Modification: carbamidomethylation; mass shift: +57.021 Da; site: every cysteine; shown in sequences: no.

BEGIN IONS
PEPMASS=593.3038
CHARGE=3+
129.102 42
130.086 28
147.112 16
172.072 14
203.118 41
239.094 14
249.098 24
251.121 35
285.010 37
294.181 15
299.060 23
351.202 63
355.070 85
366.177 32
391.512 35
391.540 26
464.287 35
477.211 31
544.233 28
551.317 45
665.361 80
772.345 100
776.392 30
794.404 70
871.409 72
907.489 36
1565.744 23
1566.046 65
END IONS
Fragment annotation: {"y1+ +K": 147.112, "y2+ +F": 294.181, "y3+ +G": 351.202, "y4+ +L": 464.287, "y5+ +S": 551.317, "y6+ +N": 665.361, "y7+ +E": 794.404, "y8+ +L": 907.489, "b4+": 544.233, "b6+ +ID": 772.345, "b7+ +V": 871.409, "y1-H2O+": 129.102, "y1-NH3+": 130.086, "y7-H2O+": 776.392, "a2+": 251.121, "int. HID": 366.177}
Possible identities:
- FMQHIDVLENSLGFK	99%
Formula: C81H124N20O23S; Theoretical neutral mass: 1776.8869 Da; Precursor error: +1.5 ppm; Share of listed intensity explained: 63%; Backbone bonds with an ion: 10 of 14; Measured neutral mass: 1776.890 Da; Termini: one end was not made by the enzyme

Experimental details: Taxonomy: Rattus norvegicus. The study defines the protein composition of scent marks deposited by female rats and compares it with voided urine and clitoral gland extracts to identify the tissue origin of scent proteins. Samples come from Brown Norway and Wistar Han laboratory females and from wild-caught females, and were analysed by label-free quantitative proteomics. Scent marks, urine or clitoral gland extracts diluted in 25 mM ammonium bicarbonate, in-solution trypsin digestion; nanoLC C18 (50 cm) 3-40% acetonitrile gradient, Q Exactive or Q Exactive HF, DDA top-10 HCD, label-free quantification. Sample conditions: method: nanoLC-MS/MS, data-dependent acquisition, label-free. Peptides were produced with trypsin as the protease.